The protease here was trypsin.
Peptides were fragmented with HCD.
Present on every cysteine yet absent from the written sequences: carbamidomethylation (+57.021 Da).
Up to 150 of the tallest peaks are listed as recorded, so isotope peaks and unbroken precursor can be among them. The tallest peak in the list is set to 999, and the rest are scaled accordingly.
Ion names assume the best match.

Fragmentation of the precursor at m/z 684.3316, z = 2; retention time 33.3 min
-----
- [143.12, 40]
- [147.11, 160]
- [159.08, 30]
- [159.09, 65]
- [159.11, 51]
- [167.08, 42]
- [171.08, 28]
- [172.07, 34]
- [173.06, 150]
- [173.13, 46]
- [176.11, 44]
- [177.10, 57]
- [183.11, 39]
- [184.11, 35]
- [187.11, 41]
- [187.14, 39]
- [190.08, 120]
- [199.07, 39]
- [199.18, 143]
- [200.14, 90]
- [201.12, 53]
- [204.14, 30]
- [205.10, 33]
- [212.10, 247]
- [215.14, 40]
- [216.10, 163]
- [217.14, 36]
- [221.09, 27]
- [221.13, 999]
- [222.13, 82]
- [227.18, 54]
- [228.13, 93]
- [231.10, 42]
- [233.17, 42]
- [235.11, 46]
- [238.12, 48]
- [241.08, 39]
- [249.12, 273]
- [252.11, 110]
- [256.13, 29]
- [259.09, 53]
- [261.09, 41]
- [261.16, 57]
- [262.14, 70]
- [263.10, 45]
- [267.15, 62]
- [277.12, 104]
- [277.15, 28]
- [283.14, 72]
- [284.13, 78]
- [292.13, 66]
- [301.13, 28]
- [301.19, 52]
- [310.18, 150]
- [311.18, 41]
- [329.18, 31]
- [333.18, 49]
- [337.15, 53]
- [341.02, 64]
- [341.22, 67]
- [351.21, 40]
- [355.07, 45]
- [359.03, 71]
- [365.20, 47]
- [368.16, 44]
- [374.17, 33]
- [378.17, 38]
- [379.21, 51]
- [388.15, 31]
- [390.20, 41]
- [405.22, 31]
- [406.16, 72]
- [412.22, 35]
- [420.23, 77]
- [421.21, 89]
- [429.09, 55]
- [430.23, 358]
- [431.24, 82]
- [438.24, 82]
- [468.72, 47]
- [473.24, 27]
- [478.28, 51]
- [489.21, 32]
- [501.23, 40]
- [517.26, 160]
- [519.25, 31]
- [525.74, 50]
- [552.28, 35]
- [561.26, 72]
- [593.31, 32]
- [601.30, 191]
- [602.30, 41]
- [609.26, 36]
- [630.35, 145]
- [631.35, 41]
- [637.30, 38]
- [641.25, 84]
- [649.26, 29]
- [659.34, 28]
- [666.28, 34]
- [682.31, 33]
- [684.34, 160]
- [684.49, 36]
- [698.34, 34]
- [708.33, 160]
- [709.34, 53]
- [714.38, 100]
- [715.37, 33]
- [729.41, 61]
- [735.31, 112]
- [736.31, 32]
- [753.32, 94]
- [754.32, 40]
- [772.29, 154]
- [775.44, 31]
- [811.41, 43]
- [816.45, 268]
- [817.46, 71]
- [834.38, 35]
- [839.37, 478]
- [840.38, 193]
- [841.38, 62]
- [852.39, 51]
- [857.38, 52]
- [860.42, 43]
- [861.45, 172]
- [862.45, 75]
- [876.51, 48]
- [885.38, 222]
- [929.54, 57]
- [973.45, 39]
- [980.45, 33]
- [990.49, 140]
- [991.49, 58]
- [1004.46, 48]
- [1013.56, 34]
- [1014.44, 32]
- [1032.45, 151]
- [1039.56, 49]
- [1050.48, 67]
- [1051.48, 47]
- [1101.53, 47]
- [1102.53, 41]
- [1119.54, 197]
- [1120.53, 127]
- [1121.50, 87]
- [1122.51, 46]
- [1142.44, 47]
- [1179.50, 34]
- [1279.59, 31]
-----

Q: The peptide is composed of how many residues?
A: The peptide has 10 residues.

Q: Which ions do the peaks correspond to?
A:
ion	m/z
y1 +K	147.11
y2 +Y	310.18
y3 +Q	438.24
y4 +Y	601.30
y5 +L	714.38
y6 +F	861.45
y7 +E	990.49
y8 +E	1119.54
b2 +TF	249.12
b3 +E	378.17
y3-H2O	420.23
y3-NH3	421.21
y8-H2O	1101.53
a2	221.13
internal EFL	390.20
internal LYQ	405.22
a2 isotope	222.13
y2 isotope	311.18
y4 isotope	602.30
y6 isotope	862.45
y7 isotope	991.49
y8-H2O isotope	1102.53
y8 isotope	1120.53

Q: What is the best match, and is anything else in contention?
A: TFEEFLYQYK
Assignment confidence: high

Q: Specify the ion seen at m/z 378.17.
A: Identity of m/z 378.17: b3 - the first 3 residues (TFE), charge 1+.